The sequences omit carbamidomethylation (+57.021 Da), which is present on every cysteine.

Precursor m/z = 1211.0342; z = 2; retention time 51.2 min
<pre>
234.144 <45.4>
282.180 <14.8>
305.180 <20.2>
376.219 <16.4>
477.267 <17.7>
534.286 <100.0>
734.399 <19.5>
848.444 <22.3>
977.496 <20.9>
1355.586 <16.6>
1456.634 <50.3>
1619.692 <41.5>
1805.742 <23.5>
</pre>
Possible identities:
- VSINDSGEYTCM[Oxidation]AENSIGTAASK (prob. 99%)
Modifications: oxidation on M12; Elemental formula: C97H157N27O41S2; Bond coverage: 12 of 22; Observed mass: 2420.054 Da; Residues whose order the peaks leave open: V1-S6, G7-E8, C11-A13, S16-I17, S22-K23
Matched peaks:
ion	m/z
y2 +SK	234.144
y3 +A	305.180
y4 +A	376.219
y5 +T	477.267
y6 +G	534.286
y8 +SI	734.399
y9 +N	848.444
y10 +E	977.496
y13 +CM[Oxidation]A	1355.586
y14 +T	1456.634
y15 +Y	1619.692
y17 +GE	1805.742
b3-H2O	282.180

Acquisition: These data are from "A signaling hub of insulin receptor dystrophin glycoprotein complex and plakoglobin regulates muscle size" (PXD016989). The sample was sourced from Mus musculus. The protease used was trypsin. Instrument: Q Exactive (fragmentation by HCD).